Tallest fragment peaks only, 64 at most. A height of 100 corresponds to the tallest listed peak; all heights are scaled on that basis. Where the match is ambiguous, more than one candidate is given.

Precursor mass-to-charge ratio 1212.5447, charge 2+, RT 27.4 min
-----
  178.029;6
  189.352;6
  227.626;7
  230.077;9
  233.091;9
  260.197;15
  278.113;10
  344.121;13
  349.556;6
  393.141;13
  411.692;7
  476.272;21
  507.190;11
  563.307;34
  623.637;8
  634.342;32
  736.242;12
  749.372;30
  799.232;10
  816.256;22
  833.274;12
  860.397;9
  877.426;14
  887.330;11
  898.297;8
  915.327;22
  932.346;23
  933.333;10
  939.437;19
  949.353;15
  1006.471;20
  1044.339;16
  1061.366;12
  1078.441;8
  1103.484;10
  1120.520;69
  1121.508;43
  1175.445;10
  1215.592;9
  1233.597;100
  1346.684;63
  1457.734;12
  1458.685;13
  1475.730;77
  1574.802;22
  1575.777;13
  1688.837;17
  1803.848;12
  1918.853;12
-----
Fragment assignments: 260.197 y2 +LK, 476.272 y4 +SE, 563.307 y5 +S, 634.342 y6 +A, 749.372 y7 +D, 877.426 y8 +Q, 1006.471 y9 +E, 1120.520 y10 +N, 1233.597 y11 +L, 1346.684 y12 +I, 1475.730 y13 +E, 1574.802 y14 +V, 1688.837 y15 +N, 1803.848 y16 +D, 278.113 b2 +YN, 393.141 b3 +D, 507.190 b4 +N, 736.242 b6 +ND, 949.353 b8 +NV, 860.397 y8-NH3, 1103.484 y10-NH3, 1215.592 y11-H2O, 1457.734 y13-H2O, 1458.685 y13-NH3, 833.274 b7-NH3, 932.346 b8-NH3, 1061.366 b9-NH3, 230.077 internal ND, 344.121 internal NDN
First choice: YNDNNDNVEILNEQDASSELK [high]
Elemental formula: C99H154N28O43
Monoisotopic mass: 2423.0725 Da
Precursor error: +1.0 ppm
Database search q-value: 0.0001
Measured neutral mass: 2423.075 Da
Order not fixed by the main ion series: Y1-N2, S18-E19, L20-K21

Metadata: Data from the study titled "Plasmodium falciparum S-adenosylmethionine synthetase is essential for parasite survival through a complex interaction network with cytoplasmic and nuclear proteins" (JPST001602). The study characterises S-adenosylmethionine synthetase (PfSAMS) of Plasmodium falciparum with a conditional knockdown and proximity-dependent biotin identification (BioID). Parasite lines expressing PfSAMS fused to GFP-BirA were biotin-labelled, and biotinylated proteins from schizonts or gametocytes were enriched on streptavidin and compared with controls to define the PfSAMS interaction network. Experimental condition: organism: Plasmodium falciparum; strain: NF54; extract: streptavidin pull-down of biotinylated proteins; method: nanoLC-MS/MS Orbitrap Exploris 480 DDA positive mode. Digestion enzyme: trypsin. Fragmentation by HCD.